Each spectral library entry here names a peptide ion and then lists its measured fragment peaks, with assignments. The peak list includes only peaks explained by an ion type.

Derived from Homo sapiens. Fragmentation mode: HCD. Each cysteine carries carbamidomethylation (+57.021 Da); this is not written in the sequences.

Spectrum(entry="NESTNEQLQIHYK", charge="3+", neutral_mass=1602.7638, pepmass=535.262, peak_mz=[129.1017,130.0859,136.0755,147.1122,161.0915,171.0760,189.0863,199.0711,216.0976,217.0814,226.0817,242.1502,244.0923,301.1295,310.1753,379.2066,447.2346,456.7492,520.7753,542.2714,560.3182,586.8029,671.3513,688.3787,801.4637,929.5104,1058.5619,1172.6160], intensity=[37,18,46,43,10,43,18,50,100,11,45,10,100,39,57,11,77,12,22,14,42,20,18,42,59,22,16,14], assignment=["y1-H2O","y1-NH3","immonium Y","y1","internal ST-CO","internal ST-H2O","internal ST","internal ES-H2O","a2","internal ES","b2-H2O","internal QL","b2","internal HY","y2","internal QIH","y3","y7-NH3 2+","y8-H2O 2+","internal QIHY","y4","y9 2+","y5-NH3","y5","y6","y7","y8","y9"])
Estimated probability: 0.99

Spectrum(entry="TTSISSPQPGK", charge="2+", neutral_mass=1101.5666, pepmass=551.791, peak_mz=[84.0449,84.0813,86.0967,101.0715,129.1021,130.0862,147.1131,171.0758,173.1279,175.1074,185.0918,187.1079,189.0876,201.1234,203.1019,204.1339,226.1176,272.1235,283.1763,290.1344,301.1865,385.2069,441.7366,526.2983,613.3264,700.3611,813.4457,900.4792], intensity=[17,13,38,7,4,48,7,4,32,52,23,5,3,13,56,11,25,57,6,5,100,5,13,35,14,85,18,97], assignment=["immonium Q-NH3","immonium K-NH3","immonium L/I","immonium Q","y1-H2O","y1-NH3","y1","internal TS-H2O","internal SI-CO","a2","b2-H2O","y2-NH3","internal TS","internal SI","b2","y2","internal PQ","b3-H2O","y3-H2O","b3","y3","b4-H2O","y9-H2O 2+","y5","y6","y7","y8","y9"])
Estimated probability: 0.99

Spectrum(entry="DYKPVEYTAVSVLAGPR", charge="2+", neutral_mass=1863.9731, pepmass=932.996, peak_mz=[136.0762,155.0828,169.1343,185.1290,197.1298,251.1039,284.1979,292.1674,325.2243,326.1739,329.1960,389.1839,400.2298,489.2376,513.3146,612.3871,661.3245,699.4181,729.9034,785.4477,793.9561,798.4868,869.5231,970.5801,1133.6405,1262.6847,1361.7535,1458.8051], intensity=[3,2,15,3,8,14,2,4,2,13,7,3,3,10,3,3,2,20,2,2,8,17,17,29,30,25,7,100], assignment=["immonium Y","internal GP","internal PV-CO","internal LA","internal PV","a2","internal VLA","internal YK","internal KPV","internal PVE","y3","b3-H2O","y4","internal PVEY","y5","y6","internal PVEYTA","y7","y14 2+","y15-NH3 2+","y15 2+","y8","y9","y10","y11","y12","y13","y14"])
Estimated probability: 0.99

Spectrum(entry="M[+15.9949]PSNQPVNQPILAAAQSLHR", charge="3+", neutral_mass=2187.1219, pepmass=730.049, peak_mz=[157.1335,169.1335,175.1189,181.0975,183.1490,185.1284,197.1287,211.1438,243.1085,245.0953,256.1658,311.1711,312.1790,324.2283,425.2618,427.1938,439.2286,510.2285,512.2932,557.2015,574.2286,640.3525,711.3903,770.3499,782.4268,853.4628,884.3928,966.5469,995.4247,1012.4516,1079.6332,1176.6825], intensity=[15,15,21,9,45,10,8,20,21,15,7,16,12,14,8,8,17,11,18,12,72,20,45,34,61,100,17,80,20,31,20,75], assignment=["internal LA-CO","internal PV-CO","y1","b2-CH4SO","internal PI-CO","internal LA","internal PV","internal PI","internal NQ","b2","internal LAA","internal PVN","y2","internal PIL","y3","internal PSNQ","internal NQPV","b5-CH4SO","y4","b5-NH3","b5","y5","y6","b7","y7","y8","b8","y9","b9-NH3","b9","y10","y11"])
Estimated probability: 0.95

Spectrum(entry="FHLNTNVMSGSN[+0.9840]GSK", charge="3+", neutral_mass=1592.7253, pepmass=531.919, peak_mz=[110.0725,120.0816,129.1032,130.0876,147.1139,216.1003,216.1358,228.1361,251.1518,285.1349,291.1681,355.1742,398.2208,406.1964,429.2121,493.2303,512.2690,550.2516,595.3021,619.2751,637.2828,709.3474,727.3538,750.3077,768.3273,808.4175,809.4041,826.4255], intensity=[19,12,65,17,23,5,6,4,9,45,42,4,28,10,4,6,6,32,14,11,100,6,34,6,34,5,4,29], assignment=["immonium H","immonium F","y1-H2O","y1-NH3","y1","internal NT","y2-H2O","internal LN","internal HL","b2","y3","b6-H2O 2+","b3","y4","internal NTNV","y5","b4","y6","b5-H2O","y7-H2O","y7","b6-H2O","b6","y8-H2O","y8","b7-H2O","b7-NH3","b7"])
Estimated probability: 0.99